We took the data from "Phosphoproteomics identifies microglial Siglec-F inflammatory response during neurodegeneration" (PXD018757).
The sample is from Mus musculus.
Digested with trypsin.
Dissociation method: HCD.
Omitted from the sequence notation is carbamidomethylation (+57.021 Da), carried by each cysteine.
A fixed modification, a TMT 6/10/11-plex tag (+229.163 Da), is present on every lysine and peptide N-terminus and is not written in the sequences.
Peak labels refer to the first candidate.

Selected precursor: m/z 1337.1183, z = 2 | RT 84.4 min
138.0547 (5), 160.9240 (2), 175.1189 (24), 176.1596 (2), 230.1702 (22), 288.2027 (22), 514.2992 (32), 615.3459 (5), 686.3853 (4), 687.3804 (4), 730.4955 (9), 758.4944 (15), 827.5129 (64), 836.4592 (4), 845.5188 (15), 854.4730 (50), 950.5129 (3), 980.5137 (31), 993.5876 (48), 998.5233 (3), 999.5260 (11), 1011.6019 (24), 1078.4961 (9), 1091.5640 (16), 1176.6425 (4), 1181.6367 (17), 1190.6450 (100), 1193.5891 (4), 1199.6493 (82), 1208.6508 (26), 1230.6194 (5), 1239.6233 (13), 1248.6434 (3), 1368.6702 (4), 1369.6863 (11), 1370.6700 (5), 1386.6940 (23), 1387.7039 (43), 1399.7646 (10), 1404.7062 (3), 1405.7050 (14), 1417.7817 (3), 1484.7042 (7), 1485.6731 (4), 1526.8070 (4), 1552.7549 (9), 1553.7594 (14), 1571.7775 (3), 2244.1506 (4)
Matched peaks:
* 175.1189 = y1 +R
* 288.2027 = y2 +I
* 514.2992 = y4 +PE
* 615.3459 = y5 +T
* 686.3853 = y6 +A
* 854.4730 = y8 +PA
* 1078.4961 = y10 +GS[+79.9663]
* 758.4944 = b3 +GNK
* 836.4592 = y8-H2O
* 980.5137 = y10-H3PO4
* 1386.6940 = y14-H3PO4
* 827.5129 = b4-H3PO4
* 1091.5640 = b6-H3PO4
* 730.4955 = a3
* 230.1702 = tag ion
Best hit: GNKS[+79.9663]PS[+79.9663]PPPDGS[+79.9663]PAATPEIR
Confidence in the match: 98%
Modified residues: phosphorylation on S4, phosphorylation on S6 and phosphorylation on S12 | Molecular formula: C100[13C]8H178N27[15N]2O43P3 | Calculated monoisotopic mass: 2672.2055 Da | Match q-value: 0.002 | Source protein: Myc box-dependent-interacting protein 1 (Bin1, O08539) | Protein positions: 293-312 | Protein's organism: Mus musculus